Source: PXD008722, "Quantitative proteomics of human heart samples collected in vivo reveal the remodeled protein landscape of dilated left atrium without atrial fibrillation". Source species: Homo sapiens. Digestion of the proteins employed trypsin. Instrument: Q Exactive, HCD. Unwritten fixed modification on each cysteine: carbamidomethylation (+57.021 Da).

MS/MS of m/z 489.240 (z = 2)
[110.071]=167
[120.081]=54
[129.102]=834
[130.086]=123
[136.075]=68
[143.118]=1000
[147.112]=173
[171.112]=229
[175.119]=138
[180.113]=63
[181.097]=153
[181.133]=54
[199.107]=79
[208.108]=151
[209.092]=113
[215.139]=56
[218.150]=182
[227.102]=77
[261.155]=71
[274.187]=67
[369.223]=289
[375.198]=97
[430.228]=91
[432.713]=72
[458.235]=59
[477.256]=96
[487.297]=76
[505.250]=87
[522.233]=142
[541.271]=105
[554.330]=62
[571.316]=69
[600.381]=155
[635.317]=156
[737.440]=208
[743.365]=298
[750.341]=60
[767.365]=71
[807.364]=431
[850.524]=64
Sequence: GLGDIM[+15.9949]NNK
P(correct): 0.99
Alternative assignments: nothing close
PTMs: oxidation on M6; Formula: C39H68N12O15S; Calculated mass: 976.4648 Da; Intensity explained: 58%; Stretches of unproven order: G1-L2
Ion assignments: 129.10: y1-H2O; 130.09: y1-NH3; 143.12: a2; 147.11: y1; 171.11: b2; 261.16: y2; 375.20: y3; 458.24: y4-CH4SO; 522.23: y4; 571.32: y5-CH4SO; 635.32: y5; 743.37: y7-CH4SO; 750.34: y6; 767.37: b8-CH4SO; 807.36: y7